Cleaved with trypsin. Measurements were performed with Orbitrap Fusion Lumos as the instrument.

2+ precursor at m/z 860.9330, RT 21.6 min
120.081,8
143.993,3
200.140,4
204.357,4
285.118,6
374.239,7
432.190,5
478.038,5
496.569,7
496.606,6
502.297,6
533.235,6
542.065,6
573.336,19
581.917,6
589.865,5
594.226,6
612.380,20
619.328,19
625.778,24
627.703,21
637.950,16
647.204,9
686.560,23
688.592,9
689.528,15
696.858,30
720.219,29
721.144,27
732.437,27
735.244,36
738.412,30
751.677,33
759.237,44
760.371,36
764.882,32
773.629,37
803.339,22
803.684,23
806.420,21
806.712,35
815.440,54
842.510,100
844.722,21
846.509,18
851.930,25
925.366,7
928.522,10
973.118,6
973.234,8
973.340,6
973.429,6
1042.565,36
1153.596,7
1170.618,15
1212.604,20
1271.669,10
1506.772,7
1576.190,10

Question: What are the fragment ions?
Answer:
374.239,y3
502.297,y4
573.336,y5
815.440,y7
928.522,y8
1042.565,y9
1170.618,y10
1271.669,y11
1153.596,y10-NH3
285.118,b3-H2O
432.190,b4-H2O
533.235,b5-H2O
851.930,p-H2O^2
120.081,immonium F

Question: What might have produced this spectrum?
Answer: QSSFTQNINQAQNLK
Assignment confidence: 99%
Next best: n/a

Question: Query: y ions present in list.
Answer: y3, y4, y5, y7, y8, y9, y10 and y11.

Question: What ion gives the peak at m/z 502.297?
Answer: m/z 502.297 is assigned as y4, that is, the last 4 residues (QNLK), charge 1+.